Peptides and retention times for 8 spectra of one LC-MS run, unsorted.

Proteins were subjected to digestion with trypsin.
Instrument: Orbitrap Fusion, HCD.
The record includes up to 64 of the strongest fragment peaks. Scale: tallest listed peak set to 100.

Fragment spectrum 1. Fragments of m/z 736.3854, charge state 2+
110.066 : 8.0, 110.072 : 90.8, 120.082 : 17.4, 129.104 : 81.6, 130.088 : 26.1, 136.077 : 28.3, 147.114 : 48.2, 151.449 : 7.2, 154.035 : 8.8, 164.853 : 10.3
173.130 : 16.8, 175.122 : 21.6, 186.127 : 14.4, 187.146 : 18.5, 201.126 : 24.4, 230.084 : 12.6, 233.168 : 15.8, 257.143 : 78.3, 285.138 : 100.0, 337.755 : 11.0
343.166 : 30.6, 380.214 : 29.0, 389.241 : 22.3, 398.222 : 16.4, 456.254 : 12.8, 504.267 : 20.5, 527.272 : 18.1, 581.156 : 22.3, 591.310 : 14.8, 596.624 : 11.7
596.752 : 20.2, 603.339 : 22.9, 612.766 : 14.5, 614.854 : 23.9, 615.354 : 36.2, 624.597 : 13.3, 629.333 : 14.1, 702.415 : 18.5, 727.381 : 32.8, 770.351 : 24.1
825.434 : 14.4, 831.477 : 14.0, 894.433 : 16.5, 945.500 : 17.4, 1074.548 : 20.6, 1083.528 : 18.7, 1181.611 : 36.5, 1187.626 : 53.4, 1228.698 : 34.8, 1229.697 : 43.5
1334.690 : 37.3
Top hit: HFLENEVVDLEK
Probability: 0.99
Not ruled out: none in contention
What each peak is: Imm-H (110.072); Imm-F (120.082); y1-H2O+ (129.104); y1-NH3+ (130.088); y1+ (147.114); a2+ (257.143); b2+ (285.138); internal NEV (343.166); b3-H2O+ (380.214); y3+ (389.241); b3+ (398.222); y4+ (504.267); b4+ (527.272); y5+ (603.339); y6+ (702.415); precursor-H2O++ (727.381); b6+ (770.351); y8+ (945.500); y9+ (1074.548); b9+ (1083.528); y10+ (1187.626); y11+ (1334.690)
Retention time: 52.9 min

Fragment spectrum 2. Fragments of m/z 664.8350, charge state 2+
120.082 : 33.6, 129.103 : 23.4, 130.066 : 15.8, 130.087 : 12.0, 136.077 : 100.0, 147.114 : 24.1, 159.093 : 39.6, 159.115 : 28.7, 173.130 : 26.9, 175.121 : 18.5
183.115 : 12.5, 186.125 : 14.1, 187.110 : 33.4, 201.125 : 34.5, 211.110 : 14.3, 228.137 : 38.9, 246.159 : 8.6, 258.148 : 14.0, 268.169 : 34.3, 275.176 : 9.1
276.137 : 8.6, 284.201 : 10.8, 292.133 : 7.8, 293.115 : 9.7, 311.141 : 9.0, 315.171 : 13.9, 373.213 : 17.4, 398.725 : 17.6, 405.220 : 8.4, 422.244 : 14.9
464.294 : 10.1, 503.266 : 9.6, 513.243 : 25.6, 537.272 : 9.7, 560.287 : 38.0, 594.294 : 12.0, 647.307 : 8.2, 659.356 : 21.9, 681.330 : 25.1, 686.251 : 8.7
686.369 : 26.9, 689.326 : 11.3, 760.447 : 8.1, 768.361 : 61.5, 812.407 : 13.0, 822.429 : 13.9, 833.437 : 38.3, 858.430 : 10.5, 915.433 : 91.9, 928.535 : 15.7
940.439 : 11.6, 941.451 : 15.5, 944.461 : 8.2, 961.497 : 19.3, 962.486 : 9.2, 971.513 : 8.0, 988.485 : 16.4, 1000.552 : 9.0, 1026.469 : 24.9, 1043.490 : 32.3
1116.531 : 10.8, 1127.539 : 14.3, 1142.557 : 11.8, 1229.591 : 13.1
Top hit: VSVQFSSGDFQK
Probability: 0.99
Not ruled out: none in contention
What each peak is: Imm-F (120.082); y1-H2O+ (129.103); y1-NH3+ (130.087); y1+ (147.114); a2+ (159.115); b2+ (187.110); y2-NH3+ (258.148); b3-H2O+ (268.169); y2+ (275.176); internal SVQ (315.171); y3-NH3+ (405.220); y3+ (422.244); y9-H2O++ (513.243); y4+ (537.272); y5+ (594.294); y6+ (681.330); y7+ (768.361); y8+ (915.433); y9-NH3+ (1026.469); y9+ (1043.490); y10+ (1142.557); y11+ (1229.591)
Retention time: 37.1 min

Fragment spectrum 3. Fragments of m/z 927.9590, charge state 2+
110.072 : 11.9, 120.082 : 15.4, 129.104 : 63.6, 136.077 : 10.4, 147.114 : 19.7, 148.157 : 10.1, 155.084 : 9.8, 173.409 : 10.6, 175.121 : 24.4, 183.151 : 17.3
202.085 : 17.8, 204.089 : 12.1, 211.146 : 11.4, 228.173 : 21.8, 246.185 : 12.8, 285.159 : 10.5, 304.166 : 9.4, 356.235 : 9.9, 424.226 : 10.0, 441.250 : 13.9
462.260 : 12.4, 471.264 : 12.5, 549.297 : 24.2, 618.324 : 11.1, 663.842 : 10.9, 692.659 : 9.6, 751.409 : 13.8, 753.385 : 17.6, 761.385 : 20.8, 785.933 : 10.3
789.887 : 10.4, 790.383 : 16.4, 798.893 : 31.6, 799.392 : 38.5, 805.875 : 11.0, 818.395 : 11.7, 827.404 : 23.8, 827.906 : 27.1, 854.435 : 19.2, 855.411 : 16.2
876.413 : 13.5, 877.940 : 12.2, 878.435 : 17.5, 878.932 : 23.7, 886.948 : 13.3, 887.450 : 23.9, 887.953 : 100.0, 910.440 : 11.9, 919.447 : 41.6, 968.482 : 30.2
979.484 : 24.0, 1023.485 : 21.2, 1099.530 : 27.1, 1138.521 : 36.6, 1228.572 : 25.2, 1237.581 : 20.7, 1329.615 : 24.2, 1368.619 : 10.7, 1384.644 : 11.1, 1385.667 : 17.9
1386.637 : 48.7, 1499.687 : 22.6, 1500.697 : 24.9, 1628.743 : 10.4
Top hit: VKQDFVDFDSQELER
Probability: 0.99
Not ruled out: none in contention
What each peak is: Imm-F (120.082); y1+ (175.121); b2-NH3+ (211.146); b2+ (228.173); y2+ (304.166); b3+ (356.235); b4+ (471.264); b5+ (618.324); y6+ (761.385); y13-NH3++ (805.875); y7+ (876.413); y14++ (878.435); y14++ isotope (878.932); precursor-NH3++ (919.447); b8+ (979.484); y8+ (1023.485); y9+ (1138.521); y10+ (1237.581); y11+ (1384.644); y12+ (1499.687); y12+ isotope (1500.697)
Retention time: 55.1 min

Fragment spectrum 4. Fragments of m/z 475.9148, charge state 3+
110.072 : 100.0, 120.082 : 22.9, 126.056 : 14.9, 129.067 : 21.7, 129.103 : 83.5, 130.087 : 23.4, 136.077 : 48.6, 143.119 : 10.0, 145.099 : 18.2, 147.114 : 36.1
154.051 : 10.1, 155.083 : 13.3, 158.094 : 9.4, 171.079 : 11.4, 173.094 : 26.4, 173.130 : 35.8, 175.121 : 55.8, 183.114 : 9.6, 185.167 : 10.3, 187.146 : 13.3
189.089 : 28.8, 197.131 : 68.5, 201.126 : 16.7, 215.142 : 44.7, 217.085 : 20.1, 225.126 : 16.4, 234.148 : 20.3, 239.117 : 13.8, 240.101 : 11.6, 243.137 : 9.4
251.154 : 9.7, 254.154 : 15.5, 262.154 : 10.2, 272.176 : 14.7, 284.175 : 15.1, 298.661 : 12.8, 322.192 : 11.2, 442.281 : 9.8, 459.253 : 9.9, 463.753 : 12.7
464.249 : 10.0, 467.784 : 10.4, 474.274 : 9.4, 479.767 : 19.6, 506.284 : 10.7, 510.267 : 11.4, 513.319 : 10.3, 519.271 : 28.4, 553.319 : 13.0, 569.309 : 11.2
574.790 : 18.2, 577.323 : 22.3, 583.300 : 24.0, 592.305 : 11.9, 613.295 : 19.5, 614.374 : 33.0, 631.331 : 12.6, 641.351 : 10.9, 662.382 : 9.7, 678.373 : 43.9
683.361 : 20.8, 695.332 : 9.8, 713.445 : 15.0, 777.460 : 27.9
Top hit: ELEQYTHQLHK
Probability: 0.99
Not ruled out: none in contention
What each peak is: Imm-H (110.072); y1-H2O+ (129.103); y1-NH3+ (130.087); Imm-Y (136.077); y1+ (147.114); a2+ (215.142); b2-H2O+ (225.126); b2+ (243.137); y2+ (284.175); y7++ (463.753); y8-NH3++ (519.271); y9-H2O++ (583.300); y9++ (592.305); y5+ (662.382)
Retention time: 16.0 min

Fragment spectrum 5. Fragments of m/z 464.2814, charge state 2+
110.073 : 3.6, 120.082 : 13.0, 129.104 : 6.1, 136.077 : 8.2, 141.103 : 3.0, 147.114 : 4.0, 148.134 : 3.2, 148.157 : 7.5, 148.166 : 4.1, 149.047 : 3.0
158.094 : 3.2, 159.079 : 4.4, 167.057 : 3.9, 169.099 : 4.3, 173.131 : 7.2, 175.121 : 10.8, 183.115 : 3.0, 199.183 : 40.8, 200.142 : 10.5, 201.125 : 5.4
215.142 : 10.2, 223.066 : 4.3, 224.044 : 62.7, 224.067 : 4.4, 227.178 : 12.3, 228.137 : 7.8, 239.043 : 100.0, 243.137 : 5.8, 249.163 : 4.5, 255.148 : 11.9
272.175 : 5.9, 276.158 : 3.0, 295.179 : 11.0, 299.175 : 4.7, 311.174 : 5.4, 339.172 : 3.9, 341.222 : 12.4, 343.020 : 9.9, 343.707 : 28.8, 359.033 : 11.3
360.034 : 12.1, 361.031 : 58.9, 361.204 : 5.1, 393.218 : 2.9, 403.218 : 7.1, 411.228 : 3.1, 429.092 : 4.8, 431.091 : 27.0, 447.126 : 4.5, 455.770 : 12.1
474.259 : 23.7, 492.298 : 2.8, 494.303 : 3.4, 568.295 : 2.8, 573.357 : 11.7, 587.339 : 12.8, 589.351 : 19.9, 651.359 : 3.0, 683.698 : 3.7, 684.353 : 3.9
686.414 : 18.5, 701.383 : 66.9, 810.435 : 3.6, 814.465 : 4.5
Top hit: LINIAMPR
Probability: 0.99
Not ruled out: none in contention
What each peak is: y1-NH3+ (158.094); y1+ (175.121); a2+ (199.183); b2+ (227.178); y2-NH3+ (255.148); y2+ (272.175); internal NIA (299.175); b3+ (341.222); y3+ (403.218); precursor-NH3++ (455.770); y4+ (474.259); y5+ (587.339); y6-NH3+ (684.353); y6+ (701.383); y7+ (814.465)
Retention time: 46.9 min

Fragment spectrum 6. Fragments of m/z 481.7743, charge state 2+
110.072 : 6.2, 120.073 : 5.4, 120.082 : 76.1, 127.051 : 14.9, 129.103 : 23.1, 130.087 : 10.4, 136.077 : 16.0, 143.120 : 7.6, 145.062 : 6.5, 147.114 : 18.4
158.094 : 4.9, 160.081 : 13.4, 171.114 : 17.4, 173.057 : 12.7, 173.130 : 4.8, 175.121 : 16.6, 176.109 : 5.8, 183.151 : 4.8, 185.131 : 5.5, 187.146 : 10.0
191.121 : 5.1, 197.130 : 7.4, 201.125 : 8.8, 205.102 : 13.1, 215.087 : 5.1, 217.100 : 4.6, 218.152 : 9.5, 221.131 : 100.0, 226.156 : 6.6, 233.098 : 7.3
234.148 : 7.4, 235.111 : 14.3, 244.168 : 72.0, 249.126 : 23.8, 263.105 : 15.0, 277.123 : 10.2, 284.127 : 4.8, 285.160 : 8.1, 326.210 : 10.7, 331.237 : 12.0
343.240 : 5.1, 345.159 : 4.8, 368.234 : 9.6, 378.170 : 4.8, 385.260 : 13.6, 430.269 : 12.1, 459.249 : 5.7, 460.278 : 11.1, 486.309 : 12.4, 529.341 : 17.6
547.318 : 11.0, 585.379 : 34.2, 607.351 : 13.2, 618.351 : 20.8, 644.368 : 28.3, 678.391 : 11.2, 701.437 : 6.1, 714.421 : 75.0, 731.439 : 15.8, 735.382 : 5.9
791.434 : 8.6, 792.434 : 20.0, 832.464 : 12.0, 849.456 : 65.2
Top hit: IGNAFELAK
Probability: 0.99
Not ruled out: none in contention
What each peak is: Imm-F (120.082); y1-H2O+ (129.103); y1-NH3+ (130.087); a2+ (143.120); y1+ (147.114); b2+ (171.114); y2-NH3+ (201.125); y2+ (218.152); b3+ (285.160); y3+ (331.237); y4+ (460.278); y5+ (607.351); y6+ (678.391); y7+ (792.434); y8+ (849.456)
Retention time: 23.0 min

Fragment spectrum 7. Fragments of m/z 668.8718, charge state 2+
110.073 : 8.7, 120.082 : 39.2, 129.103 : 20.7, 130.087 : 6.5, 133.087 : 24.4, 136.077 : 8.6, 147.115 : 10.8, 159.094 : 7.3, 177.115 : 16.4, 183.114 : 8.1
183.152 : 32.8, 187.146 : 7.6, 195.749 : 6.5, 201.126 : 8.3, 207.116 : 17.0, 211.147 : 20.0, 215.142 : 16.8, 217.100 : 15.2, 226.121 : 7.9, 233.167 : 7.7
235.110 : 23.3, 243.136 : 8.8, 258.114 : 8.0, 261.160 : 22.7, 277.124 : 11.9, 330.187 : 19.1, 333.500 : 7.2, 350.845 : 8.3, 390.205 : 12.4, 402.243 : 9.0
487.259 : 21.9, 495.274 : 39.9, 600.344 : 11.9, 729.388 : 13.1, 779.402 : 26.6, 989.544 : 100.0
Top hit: FSIPLFEIENK
Probability: 0.99
Not ruled out: none in contention
What each peak is: Imm-F (120.082); y1-H2O+ (129.103); y1-NH3+ (130.087); y1+ (147.115); internal SI-H2O (183.114); internal IP-CO (183.152); internal SI (201.126); a2+ (207.116); internal IP (211.147); internal EI-CO (215.142); b2-H2O+ (217.100); b2+ (235.110); internal EI (243.136); y2+ (261.160); internal FE (277.124); b3-H2O+ (330.187); y3+ (390.205); internal PLFE (487.259); y8++ (495.274); internal PLFEI (600.344); internal PLFEIE (729.388); y6+ (779.402); y8+ (989.544)
Retention time: 96.2 min

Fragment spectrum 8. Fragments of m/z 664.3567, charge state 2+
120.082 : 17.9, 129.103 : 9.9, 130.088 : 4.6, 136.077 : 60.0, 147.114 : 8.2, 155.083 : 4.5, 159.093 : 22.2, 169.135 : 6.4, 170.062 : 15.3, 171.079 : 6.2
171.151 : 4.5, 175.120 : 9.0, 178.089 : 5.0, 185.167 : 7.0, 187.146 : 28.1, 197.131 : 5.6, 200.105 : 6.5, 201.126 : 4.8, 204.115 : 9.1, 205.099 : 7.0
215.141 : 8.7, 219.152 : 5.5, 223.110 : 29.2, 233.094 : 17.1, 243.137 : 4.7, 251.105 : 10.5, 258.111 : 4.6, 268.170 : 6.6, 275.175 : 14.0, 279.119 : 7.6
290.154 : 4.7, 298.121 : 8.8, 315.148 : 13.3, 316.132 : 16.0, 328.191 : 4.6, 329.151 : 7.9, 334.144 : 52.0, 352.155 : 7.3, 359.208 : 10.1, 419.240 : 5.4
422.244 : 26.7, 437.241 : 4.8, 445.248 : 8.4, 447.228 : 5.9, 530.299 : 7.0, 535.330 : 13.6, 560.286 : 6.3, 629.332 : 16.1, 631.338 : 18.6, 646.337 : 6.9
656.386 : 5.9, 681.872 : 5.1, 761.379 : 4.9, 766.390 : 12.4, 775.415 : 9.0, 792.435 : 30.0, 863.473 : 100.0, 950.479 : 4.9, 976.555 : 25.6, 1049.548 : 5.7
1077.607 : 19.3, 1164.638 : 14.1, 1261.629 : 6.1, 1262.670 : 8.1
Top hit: YSTIAQEIFGAK
Probability: 0.99
Not ruled out: none in contention
What each peak is: Imm-F (120.082); y1-H2O+ (129.103); y1-NH3+ (130.088); Imm-Y (136.077); y1+ (147.114); internal TI-CO (187.146); internal TI-H2O (197.131); internal AQ (200.105); y2-NH3+ (201.126); internal FG (205.099); internal TI (215.141); a2+ (223.110); b2-H2O+ (233.094); internal EI (243.137); b2+ (251.105); internal QE (258.111); y3+ (275.175); internal AQE (329.151); b3-H2O+ (334.144); b3+ (352.155); y4+ (422.244); b4-H2O+ (447.228); y10-H2O++ (530.299); y5+ (535.330); y7-NH3+ (775.415); y7+ (792.435); y8+ (863.473); y9+ (976.555); y10+ (1077.607); y11+ (1164.638)
Retention time: 78.4 min